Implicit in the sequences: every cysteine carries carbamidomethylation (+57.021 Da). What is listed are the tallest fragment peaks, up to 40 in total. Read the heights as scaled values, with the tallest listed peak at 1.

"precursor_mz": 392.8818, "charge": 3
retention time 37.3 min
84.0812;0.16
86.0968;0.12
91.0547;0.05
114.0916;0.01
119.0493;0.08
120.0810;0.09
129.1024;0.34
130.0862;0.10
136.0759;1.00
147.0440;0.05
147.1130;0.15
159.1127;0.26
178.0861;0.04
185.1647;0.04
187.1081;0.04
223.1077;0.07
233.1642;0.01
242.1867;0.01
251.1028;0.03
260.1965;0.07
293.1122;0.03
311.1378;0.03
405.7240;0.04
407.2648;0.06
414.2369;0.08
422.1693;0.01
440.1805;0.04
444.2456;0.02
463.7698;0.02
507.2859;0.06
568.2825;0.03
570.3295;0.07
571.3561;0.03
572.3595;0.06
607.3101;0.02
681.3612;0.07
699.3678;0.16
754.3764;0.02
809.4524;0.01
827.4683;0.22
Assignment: YSVKEYFLK
Confidence: confident, 99%
Other candidates: -
Modified residues: none; Mass error: +0.8 ppm; Explained intensity: 89%; Organism: Sordaria macrospora; Measured neutral mass: 1175.624 Da; Order not fixed by the main ion series: none
Fragment matches:
84.0812;0.16 <imm. K-17>
86.0968;0.12 <imm. L/I>
91.0547;0.05 <?>
114.0916;0.01 <?>
119.0493;0.08 <?>
120.0810;0.09 <imm. F>
129.1024;0.34 <y1-18>
130.0862;0.10 <y1-17>
136.0759;1.00 <imm. Y>
147.0440;0.05 <?>
147.1130;0.15 <y1>
159.1127;0.26 <int SV-28>
178.0861;0.04 <?>
185.1647;0.04 <?>
187.1081;0.04 <int SV>
223.1077;0.07 <a2>
233.1642;0.01 <?>
242.1867;0.01 <y2-18>
251.1028;0.03 <b2>
260.1965;0.07 <y2>
293.1122;0.03 <int EY>
311.1378;0.03 <int YF>
405.7240;0.04 <y6-17^2>
407.2648;0.06 <y3>
414.2369;0.08 <y6^2>
422.1693;0.01 <int EYF-18>
440.1805;0.04 <int EYF>
444.2456;0.02 <int SVKE>
463.7698;0.02 <y7^2>
507.2859;0.06 <y8^2>
568.2825;0.03 <?>
570.3295;0.07 <y4>
571.3561;0.03 <?>
572.3595;0.06 <?>
607.3101;0.02 <b5>
681.3612;0.07 <y5-18>
699.3678;0.16 <y5>
754.3764;0.02 <?>
809.4524;0.01 <y6-18>
827.4683;0.22 <y6>

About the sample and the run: Taxonomy: Sordaria macrospora. Protease for the digest: trypsin.